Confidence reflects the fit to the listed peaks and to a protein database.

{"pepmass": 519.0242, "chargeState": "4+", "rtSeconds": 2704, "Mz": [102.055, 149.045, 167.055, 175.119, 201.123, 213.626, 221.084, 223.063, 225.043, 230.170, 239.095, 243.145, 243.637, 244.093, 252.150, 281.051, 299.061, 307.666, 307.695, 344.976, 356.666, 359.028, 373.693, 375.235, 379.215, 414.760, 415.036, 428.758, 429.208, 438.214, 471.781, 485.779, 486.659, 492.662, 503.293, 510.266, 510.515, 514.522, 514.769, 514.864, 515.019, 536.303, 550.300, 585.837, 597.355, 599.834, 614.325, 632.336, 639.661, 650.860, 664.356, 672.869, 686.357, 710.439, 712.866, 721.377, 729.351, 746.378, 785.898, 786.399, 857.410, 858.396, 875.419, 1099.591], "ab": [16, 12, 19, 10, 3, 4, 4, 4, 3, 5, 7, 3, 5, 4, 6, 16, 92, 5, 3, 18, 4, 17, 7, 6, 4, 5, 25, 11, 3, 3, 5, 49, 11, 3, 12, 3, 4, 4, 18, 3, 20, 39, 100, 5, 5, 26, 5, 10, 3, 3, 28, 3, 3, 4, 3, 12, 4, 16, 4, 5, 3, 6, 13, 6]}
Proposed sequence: (tmt)-VRELENEVENEQK(lac)R (0.75); or anything else (0.25)
Peak annotations:
175.119 y1
375.235 y2
503.293 y3
252.150 y3++
632.336 y4
746.378 y5
373.693 y5++
875.419 y6
438.214 y6++
307.695 b3++
428.758 b5++
485.779 b6++
1099.591 b7
550.300 b7++
599.834 b8++
664.356 b9++
721.377 b10++
785.898 b11++
243.637 y3-NH3++
614.325 y4-H2O
307.666 y4-H2O++
729.351 y5-NH3
857.410 y6-H2O
858.396 y6-NH3
429.208 y6-H2O++
597.355 b3-NH3
710.439 b4-NH3
712.866 b10-NH3++
514.522 parent-H2O++++
514.769 parent-NH3++++
244.093 int. EN
102.055 imm. E
230.170 whole tag
515.019 parent-NH3++++ isotope
786.399 b11++ isotope

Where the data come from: Sampled organism(s): Mus musculus. Experimental condition: strain: C57BL/6J; material: quadriceps muscle; extract: TiO2 phosphopeptide enrichment (acetyl-lysine flow-through); sex: female; mixed groups: young, aged, aged + Corylin, pooled reference. Enzyme used for proteolysis: trypsin. The experiment used Orbitrap Fusion Lumos as its mass spectrometer.